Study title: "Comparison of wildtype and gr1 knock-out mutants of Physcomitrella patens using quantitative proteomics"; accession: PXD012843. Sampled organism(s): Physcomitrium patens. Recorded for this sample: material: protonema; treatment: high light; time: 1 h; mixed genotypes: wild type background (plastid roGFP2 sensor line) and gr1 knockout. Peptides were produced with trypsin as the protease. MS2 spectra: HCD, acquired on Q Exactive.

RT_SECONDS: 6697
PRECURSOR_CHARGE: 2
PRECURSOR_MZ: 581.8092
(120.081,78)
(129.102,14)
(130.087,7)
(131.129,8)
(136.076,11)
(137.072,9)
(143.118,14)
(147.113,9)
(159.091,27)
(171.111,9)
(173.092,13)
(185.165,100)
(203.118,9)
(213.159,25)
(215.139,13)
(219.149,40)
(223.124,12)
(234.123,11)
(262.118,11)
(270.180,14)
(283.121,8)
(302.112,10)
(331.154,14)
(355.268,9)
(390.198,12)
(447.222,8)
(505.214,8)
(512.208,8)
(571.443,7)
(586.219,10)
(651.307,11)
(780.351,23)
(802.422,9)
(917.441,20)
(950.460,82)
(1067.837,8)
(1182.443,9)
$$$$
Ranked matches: {"IVGLEFNNEK": 0.99}
Calculated monoisotopic mass: 1161.6030 Da; Bond coverage: 6 of 9; Neutral mass: 1161.604 Da; Residues the ladder does not order: I1-V2, F6-N7, N8-E9
Assigned peaks: 120.081 immonium F; 129.102 y1-H2O; 130.087 y1-NH3; 143.118 int GL-CO; 147.113 y1; 171.111 int GL; 185.165 a2; 213.159 b2; 234.123 int FN-CO; 262.118 int FN; 270.180 b3; 390.198 y3; 447.222 y7^2; 651.307 y5; 780.351 y6; 950.460 y8